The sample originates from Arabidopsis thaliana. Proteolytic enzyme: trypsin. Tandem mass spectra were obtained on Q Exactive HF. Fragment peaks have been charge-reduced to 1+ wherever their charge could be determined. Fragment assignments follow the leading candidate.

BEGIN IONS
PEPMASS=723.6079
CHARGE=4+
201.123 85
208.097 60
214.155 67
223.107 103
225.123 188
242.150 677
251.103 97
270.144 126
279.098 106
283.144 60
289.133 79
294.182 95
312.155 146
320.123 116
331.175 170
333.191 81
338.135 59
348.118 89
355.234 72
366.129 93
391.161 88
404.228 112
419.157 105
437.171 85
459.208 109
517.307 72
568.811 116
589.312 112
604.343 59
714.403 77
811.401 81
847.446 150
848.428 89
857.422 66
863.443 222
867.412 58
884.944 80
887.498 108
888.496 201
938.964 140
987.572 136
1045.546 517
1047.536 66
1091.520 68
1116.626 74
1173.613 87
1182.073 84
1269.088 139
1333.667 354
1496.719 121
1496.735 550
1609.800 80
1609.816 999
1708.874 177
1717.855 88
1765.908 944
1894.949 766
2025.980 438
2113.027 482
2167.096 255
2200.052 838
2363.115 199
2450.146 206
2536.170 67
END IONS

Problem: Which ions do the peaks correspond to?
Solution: 294.182 y2 | 1045.546 y8 | 1333.667 y10 | 1496.735 y11 | 1609.816 y12 | 1708.874 y13 | 1765.908 y14 | 589.312 y14+++ | 1894.949 y15 | 2025.980 y16 | 2113.027 y17 | 2200.052 y18 | 2363.115 y19 | 1182.073 y19++ | 2450.146 y20 | 1269.088 y21++ | 242.150 b2 | 355.234 b3 | 938.964 y15-H2O++ | 1091.520 y18-H2O++ | 225.123 b2-NH3 | 214.155 a2 | 201.123 internal LS | 223.107 internal SY-CO | 251.103 internal SY | 289.133 internal C[Carbamidomethyl]K | 320.123 internal SSY-H2O | 338.135 internal SSY

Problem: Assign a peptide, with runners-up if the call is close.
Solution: LQLSSYSSMEGVLYC[Carbamidomethyl]KPHFEQLFK
Probability correct: 0.99

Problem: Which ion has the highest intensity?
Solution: m/z 1609.816, ion y12, the last 12 residues (LYCKPHFEQLFK), charge 1+.